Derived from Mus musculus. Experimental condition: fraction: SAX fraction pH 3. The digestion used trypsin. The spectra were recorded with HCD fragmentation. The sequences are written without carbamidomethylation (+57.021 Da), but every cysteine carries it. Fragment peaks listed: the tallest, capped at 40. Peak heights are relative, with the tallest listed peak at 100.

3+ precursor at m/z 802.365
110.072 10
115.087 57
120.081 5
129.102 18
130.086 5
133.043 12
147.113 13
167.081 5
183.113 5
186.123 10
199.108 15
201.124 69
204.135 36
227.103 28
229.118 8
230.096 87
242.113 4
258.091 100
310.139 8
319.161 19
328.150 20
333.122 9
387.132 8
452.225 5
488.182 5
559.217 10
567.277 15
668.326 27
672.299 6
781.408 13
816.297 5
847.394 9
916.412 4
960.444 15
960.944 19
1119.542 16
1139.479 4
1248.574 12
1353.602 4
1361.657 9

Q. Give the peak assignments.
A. 147.113 is y(1) +K, 204.135 is y(2) +G, 319.161 is y(3) +D, 567.277 is y(5) +TF, 668.326 is y(6) +T, 781.408 is y(7) +I, 1119.542 is y(11), 1248.574 is y(12) +E, 1361.657 is y(13) +L, 847.394 is y(16)²⁺ +TCA, 960.444 is y(18)²⁺ +PE, 229.118 is b(2) +DL, 129.102 is y(1)-H2O, 130.086 is y(1)-NH3, 186.123 is y(2)-H2O, 1139.479 is b(10)-H2O, 201.124 is a(2), 310.139 is internal PET-H2O, 328.150 is internal PET, 333.122 is internal TCA, 387.132 is internal CPE, 488.182 is internal CPET, 559.217 is internal PETCA, 672.299 is internal PETCAL, 110.072 is H immonium, 120.081 is F immonium, 133.043 is C(cam) immonium, 960.944 is y(18)²⁺ 13C

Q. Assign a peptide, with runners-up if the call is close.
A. DLPCPETCALEGGSHITTFDGK
Confidence: 99%
Close rivals: none close

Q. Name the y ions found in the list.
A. y1, y2, y3, y5, y6, y7, y11, y12, y13, y16 and y18.